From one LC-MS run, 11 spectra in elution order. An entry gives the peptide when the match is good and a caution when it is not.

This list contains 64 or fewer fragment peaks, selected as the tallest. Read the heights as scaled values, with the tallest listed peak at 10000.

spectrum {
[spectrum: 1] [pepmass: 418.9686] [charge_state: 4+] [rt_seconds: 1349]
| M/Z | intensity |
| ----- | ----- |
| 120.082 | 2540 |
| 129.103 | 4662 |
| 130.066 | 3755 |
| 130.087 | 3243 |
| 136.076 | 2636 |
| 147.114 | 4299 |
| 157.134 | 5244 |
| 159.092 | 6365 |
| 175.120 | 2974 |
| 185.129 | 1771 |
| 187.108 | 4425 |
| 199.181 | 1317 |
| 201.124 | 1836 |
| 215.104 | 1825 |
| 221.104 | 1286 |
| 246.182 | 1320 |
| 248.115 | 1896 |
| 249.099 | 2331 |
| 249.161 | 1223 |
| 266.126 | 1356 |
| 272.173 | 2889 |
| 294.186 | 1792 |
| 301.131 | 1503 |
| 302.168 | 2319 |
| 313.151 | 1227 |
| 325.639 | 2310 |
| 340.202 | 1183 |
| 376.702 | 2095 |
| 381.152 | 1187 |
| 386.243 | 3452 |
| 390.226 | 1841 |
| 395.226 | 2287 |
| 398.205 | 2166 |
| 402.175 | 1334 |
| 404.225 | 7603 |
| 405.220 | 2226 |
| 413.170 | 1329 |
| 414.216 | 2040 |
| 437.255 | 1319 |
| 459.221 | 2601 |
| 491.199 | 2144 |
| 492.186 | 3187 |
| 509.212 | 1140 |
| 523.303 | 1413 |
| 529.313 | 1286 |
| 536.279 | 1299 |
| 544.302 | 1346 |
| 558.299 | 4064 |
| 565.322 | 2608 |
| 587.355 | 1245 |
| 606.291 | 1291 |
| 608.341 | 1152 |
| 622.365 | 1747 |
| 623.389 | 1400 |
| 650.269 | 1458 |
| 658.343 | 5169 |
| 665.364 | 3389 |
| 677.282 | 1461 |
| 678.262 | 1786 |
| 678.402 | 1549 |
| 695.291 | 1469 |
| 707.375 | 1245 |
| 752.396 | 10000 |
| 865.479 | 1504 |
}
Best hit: IQHQDWLSGK[Carbamidomethyl]EFK
Conf.: 75%
Annotation: 120.082 is Imm-F, 129.103 is y1-H2O, 130.087 is y1-NH3, 147.114 is y1, 159.092 is Imm-W, 294.186 is y2, 376.702 is y6 2+, 381.152 is internal HQD, 405.220 is y3-H2O, 459.221 is internal SGK[Carbamidomethyl]E, 509.212 is internal QHQD, 608.341 is y4, 665.364 is y5, 752.396 is y6, 865.479 is y7

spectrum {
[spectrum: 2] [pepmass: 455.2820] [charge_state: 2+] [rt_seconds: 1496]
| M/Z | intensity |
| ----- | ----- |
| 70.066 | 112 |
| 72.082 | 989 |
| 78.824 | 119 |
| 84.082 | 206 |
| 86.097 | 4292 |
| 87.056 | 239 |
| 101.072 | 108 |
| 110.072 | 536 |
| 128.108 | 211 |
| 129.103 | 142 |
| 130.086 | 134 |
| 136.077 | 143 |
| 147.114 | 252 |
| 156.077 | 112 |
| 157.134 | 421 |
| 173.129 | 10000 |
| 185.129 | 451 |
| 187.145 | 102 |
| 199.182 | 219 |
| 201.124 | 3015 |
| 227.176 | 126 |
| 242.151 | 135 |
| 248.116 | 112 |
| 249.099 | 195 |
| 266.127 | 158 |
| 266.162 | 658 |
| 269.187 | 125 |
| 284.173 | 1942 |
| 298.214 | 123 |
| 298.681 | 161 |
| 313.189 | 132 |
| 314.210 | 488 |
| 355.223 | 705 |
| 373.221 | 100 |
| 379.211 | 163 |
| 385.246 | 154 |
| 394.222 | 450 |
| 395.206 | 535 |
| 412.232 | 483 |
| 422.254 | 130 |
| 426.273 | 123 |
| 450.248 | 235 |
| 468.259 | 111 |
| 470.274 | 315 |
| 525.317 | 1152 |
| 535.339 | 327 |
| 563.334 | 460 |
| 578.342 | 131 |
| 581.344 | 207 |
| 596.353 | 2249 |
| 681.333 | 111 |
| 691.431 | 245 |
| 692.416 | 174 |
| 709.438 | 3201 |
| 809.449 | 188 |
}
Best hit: SILAIQHK
Conf.: 99%
Annotation: 84.082 is Imm-K-NH3, 86.097 is Imm-L/I, 101.072 is Imm-Q, 110.072 is Imm-H, 129.103 is y1-H2O, 130.086 is y1-NH3, 147.114 is y1, 157.134 is internal LA-CO, 173.129 is a2, 185.129 is internal LA, 199.182 is internal IL-CO, 201.124 is b2, 227.176 is internal IL, 242.151 is internal IQ, 266.127 is internal QH, 266.162 is y2-H2O, 284.173 is y2, 298.214 is internal ILA, 298.681 is y5 2+, 313.189 is internal AIQ, 314.210 is b3, 355.223 is y6 2+, 373.221 is b7-H2O 2+, 379.211 is internal IQH, 385.246 is b4, 394.222 is y3-H2O, 395.206 is y3-NH3, 412.232 is y3, 426.273 is internal LAIQ, 450.248 is internal AIQH, 525.317 is y4, 596.353 is y5, 692.416 is y6-NH3, 709.438 is y6

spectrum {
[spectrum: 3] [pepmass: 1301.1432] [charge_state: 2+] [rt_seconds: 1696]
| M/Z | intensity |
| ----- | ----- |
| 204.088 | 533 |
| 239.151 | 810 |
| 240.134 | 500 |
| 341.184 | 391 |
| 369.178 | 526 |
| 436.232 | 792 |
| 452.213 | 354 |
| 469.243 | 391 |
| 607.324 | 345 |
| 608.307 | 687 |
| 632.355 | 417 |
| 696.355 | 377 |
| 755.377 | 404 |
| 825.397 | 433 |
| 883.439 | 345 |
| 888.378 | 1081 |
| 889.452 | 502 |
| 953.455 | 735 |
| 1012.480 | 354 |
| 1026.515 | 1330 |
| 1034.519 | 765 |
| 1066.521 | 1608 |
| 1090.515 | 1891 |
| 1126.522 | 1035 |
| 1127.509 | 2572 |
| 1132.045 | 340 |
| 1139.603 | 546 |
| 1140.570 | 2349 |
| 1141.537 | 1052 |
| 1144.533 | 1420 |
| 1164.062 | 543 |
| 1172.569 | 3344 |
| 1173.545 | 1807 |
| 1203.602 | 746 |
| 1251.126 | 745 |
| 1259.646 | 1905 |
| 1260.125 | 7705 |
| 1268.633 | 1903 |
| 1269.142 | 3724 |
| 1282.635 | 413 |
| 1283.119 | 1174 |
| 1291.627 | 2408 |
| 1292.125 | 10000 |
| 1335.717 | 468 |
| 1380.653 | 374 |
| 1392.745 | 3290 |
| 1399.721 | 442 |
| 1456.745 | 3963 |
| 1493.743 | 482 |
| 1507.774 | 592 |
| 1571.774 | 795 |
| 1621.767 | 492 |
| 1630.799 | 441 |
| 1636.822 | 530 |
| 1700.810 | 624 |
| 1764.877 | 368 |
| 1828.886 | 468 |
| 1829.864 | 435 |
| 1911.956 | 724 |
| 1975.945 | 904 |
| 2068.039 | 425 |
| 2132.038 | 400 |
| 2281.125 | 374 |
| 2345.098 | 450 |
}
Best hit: QKPDGVFQEDGPVIHQEM[Oxidation]IGGFR at M+1
Conf.: 99%
Annotation: 239.151 is b2-H2O, 240.134 is b2-NH3, 341.184 is internal KPD, 369.178 is internal PDGV, 436.232 is y4, 452.213 is b4-NH3, 469.243 is b4, 607.324 is b6-H2O, 608.307 is b6-NH3, 632.355 is y6-CH4SO, 696.355 is y6, 755.377 is b7-NH3, 825.397 is y7, 883.439 is b8-NH3, 889.452 is y8-CH4SO, 953.455 is y8, 1012.480 is b9-NH3, 1026.515 is y9-CH4SO, 1034.519 is y19-CH4SO 2+, 1066.521 is y19 2+, 1090.515 is y9, 1126.522 is b10-H2O, 1127.509 is b10-NH3, 1139.603 is y10-CH4SO, 1144.533 is b10, 1172.569 is y21 2+, 1203.602 is y10, 1268.633 is prec-CH4SO 2+, 1269.142 is prec-CH4SO 2+ M+1, 1291.627 is prec-H2O 2+, 1292.125 is prec-NH3 2+, 1335.717 is y12-CH4SO, 1380.653 is b13-NH3, 1392.745 is y13-CH4SO, 1399.721 is y12, 1456.745 is y13, 1493.743 is b14-NH3, 1507.774 is y14-CH4SO, 1571.774 is y14, 1630.799 is b15-NH3, 1636.822 is y15-CH4SO, 1700.810 is y15, 1764.877 is y16-CH4SO, 1828.886 is y16, 1911.956 is y17-CH4SO, 1975.945 is y17, 2068.039 is y19-CH4SO, 2132.038 is y19

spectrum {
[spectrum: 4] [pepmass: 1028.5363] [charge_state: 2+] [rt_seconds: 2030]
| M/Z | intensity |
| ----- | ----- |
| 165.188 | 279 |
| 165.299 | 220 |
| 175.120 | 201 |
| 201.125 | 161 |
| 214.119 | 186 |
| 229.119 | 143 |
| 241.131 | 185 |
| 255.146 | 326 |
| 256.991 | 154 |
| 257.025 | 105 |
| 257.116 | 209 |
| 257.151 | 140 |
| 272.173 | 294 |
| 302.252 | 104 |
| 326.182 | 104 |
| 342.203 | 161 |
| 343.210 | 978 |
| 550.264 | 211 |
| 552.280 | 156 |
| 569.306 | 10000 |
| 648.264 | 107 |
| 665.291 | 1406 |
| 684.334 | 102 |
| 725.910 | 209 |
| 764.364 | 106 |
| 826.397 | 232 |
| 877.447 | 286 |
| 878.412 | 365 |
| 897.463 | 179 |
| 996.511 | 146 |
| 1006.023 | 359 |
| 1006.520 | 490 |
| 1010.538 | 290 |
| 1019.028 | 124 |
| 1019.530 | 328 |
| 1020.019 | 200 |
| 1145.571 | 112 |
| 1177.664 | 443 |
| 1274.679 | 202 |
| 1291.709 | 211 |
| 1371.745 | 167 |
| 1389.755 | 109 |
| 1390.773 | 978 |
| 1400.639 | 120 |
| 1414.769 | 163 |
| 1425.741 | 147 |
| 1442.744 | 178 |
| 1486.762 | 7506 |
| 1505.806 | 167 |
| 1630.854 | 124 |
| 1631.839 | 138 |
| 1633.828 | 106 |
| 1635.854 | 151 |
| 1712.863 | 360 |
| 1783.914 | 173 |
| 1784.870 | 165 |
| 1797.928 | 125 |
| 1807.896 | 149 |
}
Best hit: TRYEDVNPGLLLDPEAPR at M+1
Conf.: 99%
Annotation: 175.120 is y1, 201.125 is internal LD-CO, 214.119 is internal VN, 229.119 is internal LD, 241.131 is b2-NH3, 255.146 is y2-NH3, 272.173 is y2, 326.182 is y3-NH3, 342.203 is internal LLD, 343.210 is y3, 550.264 is b4, 552.280 is y5-NH3, 569.306 is y5, 648.264 is b5-NH3, 665.291 is b5, 684.334 is y6, 764.364 is b6, 878.412 is b7, 1019.028 is prec-H2O 2+, 1019.530 is prec-NH3 2+, 1145.571 is b10, 1177.664 is y11, 1274.679 is y12-NH3, 1291.709 is y12, 1371.745 is b12, 1390.773 is y13, 1486.762 is b13, 1505.806 is y14, 1712.863 is b15, 1783.914 is b16, 1797.928 is y16

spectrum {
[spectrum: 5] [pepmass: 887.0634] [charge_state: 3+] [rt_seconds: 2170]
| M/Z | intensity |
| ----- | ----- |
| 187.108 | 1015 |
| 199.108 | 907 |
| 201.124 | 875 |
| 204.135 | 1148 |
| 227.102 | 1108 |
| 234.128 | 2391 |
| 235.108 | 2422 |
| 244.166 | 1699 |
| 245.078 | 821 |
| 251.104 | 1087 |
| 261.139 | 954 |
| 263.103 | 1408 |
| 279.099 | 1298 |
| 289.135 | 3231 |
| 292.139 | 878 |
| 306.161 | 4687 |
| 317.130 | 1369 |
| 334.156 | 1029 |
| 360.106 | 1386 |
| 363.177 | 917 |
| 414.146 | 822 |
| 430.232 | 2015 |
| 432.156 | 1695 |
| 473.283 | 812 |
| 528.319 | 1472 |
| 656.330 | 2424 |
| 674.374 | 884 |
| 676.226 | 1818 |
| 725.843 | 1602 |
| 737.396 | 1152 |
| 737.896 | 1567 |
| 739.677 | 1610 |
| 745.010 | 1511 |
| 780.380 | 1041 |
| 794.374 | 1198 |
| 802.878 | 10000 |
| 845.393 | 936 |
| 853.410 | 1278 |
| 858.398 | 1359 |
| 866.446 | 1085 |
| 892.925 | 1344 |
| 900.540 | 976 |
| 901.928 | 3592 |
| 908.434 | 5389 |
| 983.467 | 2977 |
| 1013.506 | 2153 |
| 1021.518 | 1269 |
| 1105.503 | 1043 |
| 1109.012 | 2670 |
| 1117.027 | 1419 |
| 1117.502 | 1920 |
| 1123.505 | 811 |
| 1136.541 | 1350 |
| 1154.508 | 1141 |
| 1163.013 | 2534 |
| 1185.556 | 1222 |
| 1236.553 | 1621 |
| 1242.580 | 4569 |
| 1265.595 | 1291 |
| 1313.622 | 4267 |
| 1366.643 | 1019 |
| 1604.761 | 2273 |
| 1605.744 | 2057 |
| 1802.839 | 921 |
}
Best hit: WFDEDYPTPGHAGGDFETYANIR at M+1
Conf.: 99%
Annotation: 199.108 is internal PT, 235.108 is internal YA, 245.078 is internal DE, 251.104 is internal DY-CO, 263.103 is internal FD, 279.099 is internal DY, 292.139 is internal PGH, 306.161 is a2, 334.156 is b2, 360.106 is internal DED, 363.177 is internal PGHA, 473.283 is y4, 725.843 is y13 2+, 737.396 is y6, 794.374 is y15-NH3 2+, 802.878 is y15 2+, 853.410 is y16 2+, 866.446 is y7, 892.925 is y17-H2O 2+, 901.928 is y17 2+, 983.467 is y18 2+, 1013.506 is y8, 1105.503 is y20 2+, 1154.508 is y21-NH3 2+, 1163.013 is y21 2+, 1185.556 is y10, 1236.553 is y22 2+, 1242.580 is y11, 1313.622 is y12, 1604.761 is y15, 1802.839 is y17

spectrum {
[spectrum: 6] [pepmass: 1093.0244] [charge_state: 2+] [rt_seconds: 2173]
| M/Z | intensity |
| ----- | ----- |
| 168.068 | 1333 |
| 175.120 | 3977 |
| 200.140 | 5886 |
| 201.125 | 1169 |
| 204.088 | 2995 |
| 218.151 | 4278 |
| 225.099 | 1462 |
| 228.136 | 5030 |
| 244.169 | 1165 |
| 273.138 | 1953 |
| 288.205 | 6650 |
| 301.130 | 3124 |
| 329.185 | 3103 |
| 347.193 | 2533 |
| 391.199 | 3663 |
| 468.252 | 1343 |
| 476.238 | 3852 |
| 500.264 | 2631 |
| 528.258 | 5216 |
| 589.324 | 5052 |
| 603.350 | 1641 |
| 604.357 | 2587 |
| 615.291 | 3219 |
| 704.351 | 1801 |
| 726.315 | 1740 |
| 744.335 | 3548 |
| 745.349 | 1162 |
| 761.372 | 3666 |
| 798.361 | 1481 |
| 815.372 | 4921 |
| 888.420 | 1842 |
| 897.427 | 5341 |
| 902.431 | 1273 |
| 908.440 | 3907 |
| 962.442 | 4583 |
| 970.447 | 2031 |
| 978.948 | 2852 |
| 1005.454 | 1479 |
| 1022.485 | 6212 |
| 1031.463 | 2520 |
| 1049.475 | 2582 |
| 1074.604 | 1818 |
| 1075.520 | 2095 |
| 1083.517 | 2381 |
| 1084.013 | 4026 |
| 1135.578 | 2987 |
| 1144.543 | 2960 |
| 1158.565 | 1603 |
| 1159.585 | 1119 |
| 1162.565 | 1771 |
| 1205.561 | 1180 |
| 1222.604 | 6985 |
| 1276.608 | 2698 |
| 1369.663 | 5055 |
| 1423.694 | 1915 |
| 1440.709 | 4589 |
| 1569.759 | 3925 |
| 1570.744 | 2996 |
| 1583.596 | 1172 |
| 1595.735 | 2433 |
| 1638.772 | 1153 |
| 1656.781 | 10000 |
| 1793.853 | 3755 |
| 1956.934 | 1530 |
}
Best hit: NLYHSEAFSINFGDIEEAK at M+1
Conf.: 99%
Annotation: 200.140 is a2, 201.125 is y2-NH3, 218.151 is y2, 225.099 is internal HS, 228.136 is b2, 273.138 is internal YH-CO, 301.130 is internal YH, 329.185 is y3-H2O, 347.193 is y3, 391.199 is b3, 476.238 is y4, 500.264 is a4, 528.258 is b4, 589.324 is y5, 615.291 is b5, 704.351 is y6, 744.335 is b6, 761.372 is y7, 798.361 is b14 2+, 815.372 is b7, 888.420 is y16-H2O 2+, 897.427 is y16 2+, 908.440 is y8, 962.442 is b8, 970.447 is y17-NH3 2+, 978.948 is y17 2+, 1005.454 is y9-NH3, 1022.485 is y9, 1031.463 is b9-H2O, 1049.475 is b9, 1083.517 is prec-H2O 2+, 1084.013 is prec-NH3 2+, 1135.578 is y10, 1144.543 is b10-H2O, 1162.565 is b10, 1205.561 is y11-NH3, 1222.604 is y11, 1276.608 is b11, 1369.663 is y12, 1423.694 is y13-NH3, 1440.709 is y13, 1569.759 is y14, 1595.735 is b14, 1638.772 is y15-H2O, 1656.781 is y15, 1793.853 is y16

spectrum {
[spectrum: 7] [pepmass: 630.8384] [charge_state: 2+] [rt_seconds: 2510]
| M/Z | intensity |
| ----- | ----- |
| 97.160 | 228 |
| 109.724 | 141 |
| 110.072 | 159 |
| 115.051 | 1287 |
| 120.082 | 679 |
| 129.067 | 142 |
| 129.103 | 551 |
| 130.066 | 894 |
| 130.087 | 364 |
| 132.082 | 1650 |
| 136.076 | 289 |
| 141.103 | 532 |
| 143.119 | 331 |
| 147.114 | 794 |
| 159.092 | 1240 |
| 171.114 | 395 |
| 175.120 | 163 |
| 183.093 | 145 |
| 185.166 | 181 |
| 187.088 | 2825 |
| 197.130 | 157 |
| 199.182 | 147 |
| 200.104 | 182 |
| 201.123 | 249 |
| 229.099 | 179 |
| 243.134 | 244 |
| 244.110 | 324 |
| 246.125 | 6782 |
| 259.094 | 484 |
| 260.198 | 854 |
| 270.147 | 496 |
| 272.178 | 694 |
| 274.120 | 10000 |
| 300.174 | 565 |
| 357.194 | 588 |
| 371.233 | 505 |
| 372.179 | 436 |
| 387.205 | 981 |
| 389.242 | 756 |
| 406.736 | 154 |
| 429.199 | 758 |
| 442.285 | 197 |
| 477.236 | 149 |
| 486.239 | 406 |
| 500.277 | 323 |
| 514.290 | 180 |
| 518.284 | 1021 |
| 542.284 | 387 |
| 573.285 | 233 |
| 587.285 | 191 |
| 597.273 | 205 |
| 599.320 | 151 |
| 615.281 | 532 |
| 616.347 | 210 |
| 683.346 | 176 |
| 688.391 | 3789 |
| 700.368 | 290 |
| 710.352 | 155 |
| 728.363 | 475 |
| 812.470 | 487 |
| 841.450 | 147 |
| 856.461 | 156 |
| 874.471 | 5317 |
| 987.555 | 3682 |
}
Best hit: SWLWGIEELK
Conf.: 99%
Annotation: 129.103 is y1-H2O, 130.087 is y1-NH3, 143.119 is internal GI-CO, 147.114 is y1, 159.092 is Imm-W, 171.114 is internal GI, 243.134 is internal IE, 244.110 is internal WG, 246.125 is a2, 259.094 is internal EE, 260.198 is y2, 272.178 is internal WL-CO, 274.120 is b2, 300.174 is internal WL, 357.194 is internal LWG, 371.233 is y3-H2O, 372.179 is internal IEE, 387.205 is b3, 389.242 is y3, 429.199 is internal GIEE, 486.239 is internal WGIE, 500.277 is y4-H2O, 518.284 is y4, 573.285 is b4, 688.391 is y6, 856.461 is y7-H2O, 874.471 is y7, 987.555 is y8

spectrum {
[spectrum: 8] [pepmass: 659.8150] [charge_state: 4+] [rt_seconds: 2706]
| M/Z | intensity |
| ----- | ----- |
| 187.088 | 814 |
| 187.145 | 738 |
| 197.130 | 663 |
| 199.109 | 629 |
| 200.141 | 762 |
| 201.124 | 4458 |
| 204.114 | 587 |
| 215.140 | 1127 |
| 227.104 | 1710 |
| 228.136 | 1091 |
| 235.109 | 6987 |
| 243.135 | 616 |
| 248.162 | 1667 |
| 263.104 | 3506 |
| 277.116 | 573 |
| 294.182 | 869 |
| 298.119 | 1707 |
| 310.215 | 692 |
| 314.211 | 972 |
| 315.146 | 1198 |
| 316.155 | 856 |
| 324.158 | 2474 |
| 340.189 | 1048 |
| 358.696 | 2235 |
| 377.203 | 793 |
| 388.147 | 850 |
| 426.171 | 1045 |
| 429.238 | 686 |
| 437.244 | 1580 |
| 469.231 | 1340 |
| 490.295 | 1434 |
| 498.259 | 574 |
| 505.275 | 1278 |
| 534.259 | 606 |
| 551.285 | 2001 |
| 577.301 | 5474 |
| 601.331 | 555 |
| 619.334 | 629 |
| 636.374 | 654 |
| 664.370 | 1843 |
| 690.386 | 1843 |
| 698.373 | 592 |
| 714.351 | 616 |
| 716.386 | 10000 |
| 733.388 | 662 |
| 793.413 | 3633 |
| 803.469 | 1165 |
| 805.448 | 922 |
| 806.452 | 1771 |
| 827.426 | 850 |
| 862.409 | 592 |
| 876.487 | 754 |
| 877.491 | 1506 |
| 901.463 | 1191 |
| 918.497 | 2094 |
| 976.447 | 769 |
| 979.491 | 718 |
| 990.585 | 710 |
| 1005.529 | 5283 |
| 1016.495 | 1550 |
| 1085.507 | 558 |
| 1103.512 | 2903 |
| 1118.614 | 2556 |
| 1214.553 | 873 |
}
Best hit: DFYPPEINIEWQSN[Deamidated]GQPELETK at M+1
Conf.: 90%
Annotation: 235.109 is a2, 248.162 is y2, 263.104 is b2, 324.158 is internal PPE, 340.189 is internal PEI, 358.696 is y6 2+, 377.203 is y3, 388.147 is internal QSN[Deamidated]G, 426.171 is b3, 437.244 is internal PPEI, 469.231 is internal PELE, 490.295 is y4, 551.285 is internal PPEIN, 619.334 is y5, 664.370 is internal PPEINI, 698.373 is y6-H2O, 716.386 is y6, 827.426 is y7-NH3, 862.409 is b7, 901.463 is y8, 976.447 is b8, 1016.495 is y9, 1085.507 is y10-H2O, 1214.553 is y11-NH3

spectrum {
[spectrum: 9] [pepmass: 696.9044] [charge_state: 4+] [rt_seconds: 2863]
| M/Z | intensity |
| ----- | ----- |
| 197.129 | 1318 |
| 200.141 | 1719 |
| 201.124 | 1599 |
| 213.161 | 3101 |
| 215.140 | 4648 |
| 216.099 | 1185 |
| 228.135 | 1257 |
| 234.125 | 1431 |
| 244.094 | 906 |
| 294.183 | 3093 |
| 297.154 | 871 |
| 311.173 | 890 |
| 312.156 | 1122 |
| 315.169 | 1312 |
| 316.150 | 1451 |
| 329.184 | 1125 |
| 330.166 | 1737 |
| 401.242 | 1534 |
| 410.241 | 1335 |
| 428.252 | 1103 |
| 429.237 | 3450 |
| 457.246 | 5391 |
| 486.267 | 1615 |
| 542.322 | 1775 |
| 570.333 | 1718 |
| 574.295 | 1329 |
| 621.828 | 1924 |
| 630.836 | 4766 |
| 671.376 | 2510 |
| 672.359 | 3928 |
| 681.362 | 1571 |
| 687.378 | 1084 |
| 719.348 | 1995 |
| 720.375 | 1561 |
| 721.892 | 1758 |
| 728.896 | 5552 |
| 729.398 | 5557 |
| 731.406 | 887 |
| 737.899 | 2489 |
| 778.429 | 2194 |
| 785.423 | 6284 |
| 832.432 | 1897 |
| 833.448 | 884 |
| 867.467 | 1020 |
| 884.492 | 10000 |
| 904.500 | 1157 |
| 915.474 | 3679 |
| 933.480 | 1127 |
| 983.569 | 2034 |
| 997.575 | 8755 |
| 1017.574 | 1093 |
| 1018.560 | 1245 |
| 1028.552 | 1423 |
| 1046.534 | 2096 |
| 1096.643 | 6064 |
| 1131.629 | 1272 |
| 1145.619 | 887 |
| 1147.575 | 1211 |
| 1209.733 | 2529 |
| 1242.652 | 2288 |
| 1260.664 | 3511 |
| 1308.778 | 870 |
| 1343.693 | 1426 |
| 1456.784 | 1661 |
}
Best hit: ITDVIPHGAINELTVLVLVNTIYFK at M+2
Conf.: 99%
Annotation: 197.129 is b2-H2O, 200.141 is internal IN-CO, 201.124 is internal TV, 213.161 is internal VI, 215.140 is b2, 216.099 is internal NT, 228.135 is internal IN, 244.094 is internal NE, 294.183 is y2, 297.154 is internal VNT-H2O, 311.173 is internal NTI-H2O, 312.156 is b3-H2O, 315.169 is internal VNT, 316.150 is internal TDV, 329.184 is internal NTI, 330.166 is b3, 401.242 is a4, 428.252 is internal LVNT, 429.237 is b4, 457.246 is y3, 542.322 is b5, 570.333 is y4, 621.828 is b12-H2O 2+, 630.836 is b12 2+, 671.376 is y5, 687.378 is b13 2+, 728.896 is b14-H2O 2+, 729.398 is b14-NH3 2+, 737.899 is b14 2+, 778.429 is b15-H2O 2+, 785.423 is y6, 833.448 is b8, 867.467 is y7-NH3, 884.492 is y7, 904.500 is b9, 997.575 is y8, 1017.574 is b10, 1096.643 is y9, 1131.629 is b11, 1209.733 is y10, 1242.652 is b12-H2O, 1260.664 is b12, 1456.784 is b14-H2O

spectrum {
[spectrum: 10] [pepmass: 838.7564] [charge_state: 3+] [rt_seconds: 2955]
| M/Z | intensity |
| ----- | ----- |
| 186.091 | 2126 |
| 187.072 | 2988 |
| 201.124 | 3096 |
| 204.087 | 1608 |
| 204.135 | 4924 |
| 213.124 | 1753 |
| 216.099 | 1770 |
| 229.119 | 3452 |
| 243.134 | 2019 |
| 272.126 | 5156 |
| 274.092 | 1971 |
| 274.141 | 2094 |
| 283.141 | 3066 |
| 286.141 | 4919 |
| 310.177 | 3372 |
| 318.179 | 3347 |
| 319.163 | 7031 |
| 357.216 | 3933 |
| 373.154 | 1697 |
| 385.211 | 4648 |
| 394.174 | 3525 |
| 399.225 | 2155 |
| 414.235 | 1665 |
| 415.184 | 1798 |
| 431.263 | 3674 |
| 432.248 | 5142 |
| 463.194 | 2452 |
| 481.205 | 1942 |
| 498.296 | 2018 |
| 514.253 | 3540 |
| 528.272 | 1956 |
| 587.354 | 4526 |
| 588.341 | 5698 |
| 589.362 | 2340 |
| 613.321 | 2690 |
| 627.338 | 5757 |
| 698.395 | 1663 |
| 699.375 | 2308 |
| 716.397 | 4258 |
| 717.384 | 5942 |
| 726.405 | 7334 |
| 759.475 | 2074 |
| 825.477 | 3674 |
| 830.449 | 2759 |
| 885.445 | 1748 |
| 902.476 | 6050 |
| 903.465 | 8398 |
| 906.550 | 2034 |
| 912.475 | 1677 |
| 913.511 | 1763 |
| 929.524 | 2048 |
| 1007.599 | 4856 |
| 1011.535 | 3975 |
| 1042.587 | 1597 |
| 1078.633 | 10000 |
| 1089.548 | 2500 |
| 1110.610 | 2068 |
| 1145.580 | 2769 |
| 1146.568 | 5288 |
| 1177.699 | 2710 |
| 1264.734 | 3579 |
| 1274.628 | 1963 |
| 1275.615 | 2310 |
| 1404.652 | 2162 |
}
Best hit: VGDIIEVVGEVEEGWWEGVLN[Deamidated]GK
Conf.: 95%
Annotation: 187.072 is internal GE, 201.124 is internal DI-CO, 204.135 is y2, 229.119 is internal DI, 243.134 is internal IE, 272.126 is b3, 286.141 is internal GDI, 319.163 is y3, 357.216 is a4, 373.154 is internal EGW, 385.211 is b4, 399.225 is internal GDII, 414.235 is y4-H2O, 415.184 is internal GEVE, 432.248 is y4, 498.296 is b5, 588.341 is y6, 627.338 is b6, 699.375 is y7-H2O, 717.384 is y7, 726.405 is b7, 825.477 is b8, 885.445 is y8-H2O, 903.465 is y8, 1011.535 is b10, 1089.548 is y9, 1110.610 is b11, 1146.568 is y10, 1275.615 is y11, 1404.652 is y12

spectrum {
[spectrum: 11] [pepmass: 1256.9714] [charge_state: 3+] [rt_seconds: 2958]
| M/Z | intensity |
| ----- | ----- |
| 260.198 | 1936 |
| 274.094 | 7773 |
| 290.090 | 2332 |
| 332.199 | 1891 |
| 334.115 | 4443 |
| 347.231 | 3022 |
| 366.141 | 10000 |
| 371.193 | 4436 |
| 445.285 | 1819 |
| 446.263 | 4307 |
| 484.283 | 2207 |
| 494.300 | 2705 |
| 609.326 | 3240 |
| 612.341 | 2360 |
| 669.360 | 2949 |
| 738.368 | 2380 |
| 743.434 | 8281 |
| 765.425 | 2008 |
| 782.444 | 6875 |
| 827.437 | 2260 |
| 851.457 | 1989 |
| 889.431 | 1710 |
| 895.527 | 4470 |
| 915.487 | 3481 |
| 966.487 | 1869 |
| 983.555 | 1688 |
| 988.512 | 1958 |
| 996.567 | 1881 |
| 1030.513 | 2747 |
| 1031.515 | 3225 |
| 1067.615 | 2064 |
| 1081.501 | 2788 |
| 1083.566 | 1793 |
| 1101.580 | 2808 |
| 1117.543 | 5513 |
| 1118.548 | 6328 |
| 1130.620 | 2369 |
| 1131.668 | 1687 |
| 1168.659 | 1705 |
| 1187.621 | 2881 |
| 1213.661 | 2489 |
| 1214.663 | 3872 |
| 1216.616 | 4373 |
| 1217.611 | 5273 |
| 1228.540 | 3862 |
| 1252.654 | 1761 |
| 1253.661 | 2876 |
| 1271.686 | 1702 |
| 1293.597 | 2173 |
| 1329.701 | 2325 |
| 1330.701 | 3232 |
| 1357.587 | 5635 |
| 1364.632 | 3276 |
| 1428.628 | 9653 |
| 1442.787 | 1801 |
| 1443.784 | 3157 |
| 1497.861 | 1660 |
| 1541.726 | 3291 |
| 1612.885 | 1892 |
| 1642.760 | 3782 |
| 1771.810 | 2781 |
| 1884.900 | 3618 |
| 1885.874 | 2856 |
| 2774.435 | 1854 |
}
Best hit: LEQLQGIITATSANTELVLETLAEM[Oxidation]DDLEDFLSK at M+2
Conf.: 60%
Not ruled out: LEQLQGIITATSAN[Deamidated]TELVLETLAEM[Oxidation]DDLEDFLSK at M+1 (35%)
Either deamidation, or the instrument picked a heavier isotope.
Annotation (first sequence): 347.231 is y3, 371.193 is b3, 484.283 is b4, 494.300 is y4, 609.326 is y5, 612.341 is b5, 669.360 is b6, 738.368 is y6, 765.425 is b7-NH3, 782.444 is b7, 851.457 is y7, 895.527 is b8, 966.487 is y8, 996.567 is b9, 1067.615 is b10, 1081.501 is y9, 1168.659 is b11, 1228.540 is y10, 1293.597 is y11-CH4SO, 1357.587 is y11, 1364.632 is y12-CH4SO, 1428.628 is y12, 1541.726 is y13, 1642.760 is y14, 1771.810 is y15, 1884.900 is y16

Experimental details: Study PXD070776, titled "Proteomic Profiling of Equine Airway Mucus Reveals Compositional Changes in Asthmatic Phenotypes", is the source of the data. Taxon: Equus caballus. Experimental condition: material: airway mucus from bronchoalveolar lavage fluid; extract: Alcian Blue precipitated mucus pellet, FASP tryptic digest. Digestion was done with trypsin. Which instrument and fragmentation? Q Exactive HF and HCD.